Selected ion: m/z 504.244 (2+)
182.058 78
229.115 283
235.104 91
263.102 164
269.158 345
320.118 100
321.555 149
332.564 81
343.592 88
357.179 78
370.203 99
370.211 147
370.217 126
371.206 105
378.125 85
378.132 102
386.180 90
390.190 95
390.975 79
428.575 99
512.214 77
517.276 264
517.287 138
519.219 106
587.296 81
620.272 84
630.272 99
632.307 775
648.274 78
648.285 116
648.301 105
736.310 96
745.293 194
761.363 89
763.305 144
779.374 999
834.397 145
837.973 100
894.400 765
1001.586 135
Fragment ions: 269.16 -> y2+, 370.21 -> y3+, 517.28 -> y4+, 632.31 -> y5+, 779.37 -> y6+, 390.19 -> y6++, 894.40 -> y7+, 229.12 -> b2+, 761.36 -> y6-H2O+, 620.27 -> b5-H2O+, 263.10 -> int(DF), 378.13 -> int(DFD), 386.18 -> int(FTH)
Call: IDFDFTHL - 99%
Mods: none
Elemental formula: C48H66N10O14
Theoretical neutral mass: 1006.4760 Da
Matched intensity: 59%
Backbone bonds with an ion: 6 of 7
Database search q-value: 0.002
Protein match: Protein diaphanous homolog 2 (Diaph2, O70566)
Residues: 472-479
Measured neutral mass: 1006.473 Da
Residues whose order the peaks leave open: H7-L8

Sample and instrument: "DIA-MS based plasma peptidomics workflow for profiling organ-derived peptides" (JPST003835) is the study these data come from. Material from Mus musculus was analysed. Recorded for this sample: material: plasma; extract: endogenous peptide extract. The peptides were not produced by a protease digestion step. Spectra from timsTOF HT.